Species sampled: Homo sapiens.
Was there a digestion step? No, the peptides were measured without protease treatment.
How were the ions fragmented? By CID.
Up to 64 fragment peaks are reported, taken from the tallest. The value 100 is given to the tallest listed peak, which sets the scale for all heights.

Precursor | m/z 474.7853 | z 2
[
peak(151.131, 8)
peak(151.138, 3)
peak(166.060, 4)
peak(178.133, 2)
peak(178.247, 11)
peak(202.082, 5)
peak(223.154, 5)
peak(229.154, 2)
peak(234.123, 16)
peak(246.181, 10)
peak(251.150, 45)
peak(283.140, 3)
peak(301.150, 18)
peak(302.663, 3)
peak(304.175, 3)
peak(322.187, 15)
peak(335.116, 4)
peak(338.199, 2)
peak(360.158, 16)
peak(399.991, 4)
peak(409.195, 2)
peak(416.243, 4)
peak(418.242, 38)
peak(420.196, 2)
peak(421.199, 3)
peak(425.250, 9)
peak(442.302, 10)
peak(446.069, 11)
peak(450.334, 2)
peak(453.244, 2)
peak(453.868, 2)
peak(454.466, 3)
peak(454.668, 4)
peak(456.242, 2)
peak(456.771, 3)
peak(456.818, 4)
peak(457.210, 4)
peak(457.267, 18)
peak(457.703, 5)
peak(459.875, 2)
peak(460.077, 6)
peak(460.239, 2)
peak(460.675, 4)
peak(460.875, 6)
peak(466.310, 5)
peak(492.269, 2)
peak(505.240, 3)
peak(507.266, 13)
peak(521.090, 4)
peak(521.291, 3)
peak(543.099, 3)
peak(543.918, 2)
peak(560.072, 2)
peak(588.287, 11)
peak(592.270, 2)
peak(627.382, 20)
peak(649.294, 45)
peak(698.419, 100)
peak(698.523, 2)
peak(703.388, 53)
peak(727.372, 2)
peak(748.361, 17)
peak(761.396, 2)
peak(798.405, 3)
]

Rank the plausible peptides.
#1 IHAGQPVKV - 99%

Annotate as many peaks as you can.
  223.15 a2
  229.15 y2-NH3
  246.18 y2
  251.15 b2
  283.14 int. GQP
  302.66 b6++
  304.18 b3-H2O
  322.19 b3
  416.24 b8++
  418.24 y8++
  442.30 y4
  507.27 b5
  627.38 y6
  698.42 y7
  703.39 b7

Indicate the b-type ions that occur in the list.
b2, b3, b5, b6, b7 and b8.

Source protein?
116 kDa U5 small nuclear ribonucleoprotein component (EFTUD2, Q15029), residues 501 to 509.